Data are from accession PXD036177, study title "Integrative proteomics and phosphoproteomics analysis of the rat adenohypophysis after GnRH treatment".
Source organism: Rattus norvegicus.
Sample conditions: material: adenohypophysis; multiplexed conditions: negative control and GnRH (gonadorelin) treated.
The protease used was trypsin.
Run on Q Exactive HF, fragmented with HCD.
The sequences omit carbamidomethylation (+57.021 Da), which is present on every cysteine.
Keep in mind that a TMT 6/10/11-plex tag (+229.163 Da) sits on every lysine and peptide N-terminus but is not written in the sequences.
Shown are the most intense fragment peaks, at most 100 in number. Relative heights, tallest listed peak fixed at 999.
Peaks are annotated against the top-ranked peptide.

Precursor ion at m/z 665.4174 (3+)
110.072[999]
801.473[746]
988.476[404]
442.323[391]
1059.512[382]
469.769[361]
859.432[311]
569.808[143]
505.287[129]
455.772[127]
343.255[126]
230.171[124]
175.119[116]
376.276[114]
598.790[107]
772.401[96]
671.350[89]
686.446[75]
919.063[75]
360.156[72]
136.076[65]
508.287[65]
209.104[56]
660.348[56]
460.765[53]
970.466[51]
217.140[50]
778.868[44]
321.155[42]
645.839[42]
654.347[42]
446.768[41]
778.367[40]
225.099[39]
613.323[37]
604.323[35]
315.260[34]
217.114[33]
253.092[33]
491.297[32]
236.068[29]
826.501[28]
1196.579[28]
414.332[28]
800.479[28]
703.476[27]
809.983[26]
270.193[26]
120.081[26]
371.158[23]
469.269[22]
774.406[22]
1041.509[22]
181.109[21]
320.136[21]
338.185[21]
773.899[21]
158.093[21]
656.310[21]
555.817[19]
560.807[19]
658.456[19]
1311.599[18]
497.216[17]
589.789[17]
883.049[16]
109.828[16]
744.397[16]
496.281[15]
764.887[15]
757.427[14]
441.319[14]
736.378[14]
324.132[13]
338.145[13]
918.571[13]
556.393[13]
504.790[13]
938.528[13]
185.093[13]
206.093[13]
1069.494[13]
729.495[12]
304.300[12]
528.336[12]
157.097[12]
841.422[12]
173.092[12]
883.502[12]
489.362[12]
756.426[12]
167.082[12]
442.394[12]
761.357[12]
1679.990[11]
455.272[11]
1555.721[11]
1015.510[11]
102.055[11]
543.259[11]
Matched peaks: 376.276 is y1; 491.297 is y2; 826.501 is y10^2+; 343.255 is b1; 528.336 is b3; 556.393 is b6^2+; 809.983 is b10^2+; 801.473 is b10-NH3^2+; 315.260 is a1; 136.076 is imm Y; 230.171 is cleaved tag
Proposed sequence: IGQILKQTYDK
ID confidence: 35%
Measured neutral mass: 1993.230 Da
Further peaks fit a co-eluting peptide: LVPFDHAESTYGLYR [z=3] - 175.119 is y1; 338.185 is y2; 442.323 is b2; 508.287 is y4; 671.350 is y5; 686.446 is b4; 772.401 is y6; 859.432 is y7; 938.528 is b6; 988.476 is y8; 1059.512 is y9; 1196.579 is y10; 1311.599 is y11; 1555.721 is y13